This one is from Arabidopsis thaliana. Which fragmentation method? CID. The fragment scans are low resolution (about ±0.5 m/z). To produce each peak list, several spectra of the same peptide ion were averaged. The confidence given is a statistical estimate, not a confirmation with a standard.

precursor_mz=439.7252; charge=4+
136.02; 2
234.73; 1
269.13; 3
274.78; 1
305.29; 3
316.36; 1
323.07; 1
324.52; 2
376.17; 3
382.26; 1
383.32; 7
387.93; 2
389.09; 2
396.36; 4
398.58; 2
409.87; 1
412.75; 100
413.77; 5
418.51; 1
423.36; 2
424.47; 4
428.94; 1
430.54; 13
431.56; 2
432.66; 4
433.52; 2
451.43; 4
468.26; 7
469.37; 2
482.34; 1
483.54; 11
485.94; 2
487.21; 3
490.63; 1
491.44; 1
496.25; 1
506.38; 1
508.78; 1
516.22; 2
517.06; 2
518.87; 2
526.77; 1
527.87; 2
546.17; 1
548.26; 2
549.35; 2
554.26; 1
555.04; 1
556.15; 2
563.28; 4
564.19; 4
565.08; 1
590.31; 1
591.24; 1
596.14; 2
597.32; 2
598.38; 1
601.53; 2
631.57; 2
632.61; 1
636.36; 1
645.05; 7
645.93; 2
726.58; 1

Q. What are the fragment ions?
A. 269.13 is y5++, 383.32 is y7++, 432.66 is y8++, 483.54 is y9++, 563.28 is y10++, 645.05 is y11++, 430.54 is y11+++, 468.26 is b1, 469.37 is b1 isotope

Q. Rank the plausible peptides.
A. (itraq8)-YYC(cam)TVIDAPGHR
P(correct): 0.95

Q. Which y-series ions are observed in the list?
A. y5, y7, y8, y9, y10 and y11.

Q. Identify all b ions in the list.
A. b1.